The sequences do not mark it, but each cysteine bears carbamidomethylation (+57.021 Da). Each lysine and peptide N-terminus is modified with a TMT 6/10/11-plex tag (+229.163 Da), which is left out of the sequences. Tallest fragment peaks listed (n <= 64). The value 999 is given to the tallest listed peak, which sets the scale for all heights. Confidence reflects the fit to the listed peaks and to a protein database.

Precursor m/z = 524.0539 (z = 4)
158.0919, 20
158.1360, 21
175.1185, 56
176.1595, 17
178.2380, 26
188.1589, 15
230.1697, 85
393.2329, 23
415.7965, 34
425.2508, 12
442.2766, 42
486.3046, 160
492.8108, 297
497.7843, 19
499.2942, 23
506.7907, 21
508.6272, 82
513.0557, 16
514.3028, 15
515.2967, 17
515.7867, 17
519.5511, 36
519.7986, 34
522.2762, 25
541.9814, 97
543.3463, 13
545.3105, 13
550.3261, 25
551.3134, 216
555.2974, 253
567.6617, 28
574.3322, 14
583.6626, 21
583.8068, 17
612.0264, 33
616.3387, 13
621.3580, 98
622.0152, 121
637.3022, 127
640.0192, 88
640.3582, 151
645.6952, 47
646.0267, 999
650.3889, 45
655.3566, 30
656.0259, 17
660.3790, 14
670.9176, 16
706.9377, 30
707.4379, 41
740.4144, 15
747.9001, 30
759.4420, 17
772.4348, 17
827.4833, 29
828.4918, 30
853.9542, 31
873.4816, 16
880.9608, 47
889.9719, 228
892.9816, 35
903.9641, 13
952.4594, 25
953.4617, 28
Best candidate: YEDKDGKQPIGR [99%]
PTMs: only the fixed ones; Calculated mass: 2092.1885 Da; Explained intensity: 40%; Cleavages seen: 11 of 11; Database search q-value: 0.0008; Measured neutral mass: 2092.186 Da
Fragment ions: 175.1185 -> y1 | 442.2766 -> y4 | 492.8108 -> y7^2 | 550.3261 -> y8^2 | 486.3046 -> y9^3 | 567.6617 -> y11^3 | 393.2329 -> b1 | 522.2762 -> b2 | 637.3022 -> b3 | 497.7843 -> b4^2 | 555.2974 -> b5^2 | 583.8068 -> b6^2 | 508.6272 -> b7^3 | 551.3134 -> b8^3 | 583.6626 -> b9^3 | 621.3580 -> b10^3 | 158.0919 -> y1-NH3 | 425.2508 -> y4-NH3 | 519.5511 -> precursor-H2O^4 | 519.7986 -> precursor-NH3^4 | 543.3463 -> internal GKQ | 230.1697 -> tag ion

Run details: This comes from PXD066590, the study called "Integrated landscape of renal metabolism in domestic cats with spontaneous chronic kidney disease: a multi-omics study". The origin of the sample is Felis catus. Experimental condition: material: kidney medulla. Cleavage enzyme: trypsin. Acquisition instrument: Orbitrap Fusion Lumos.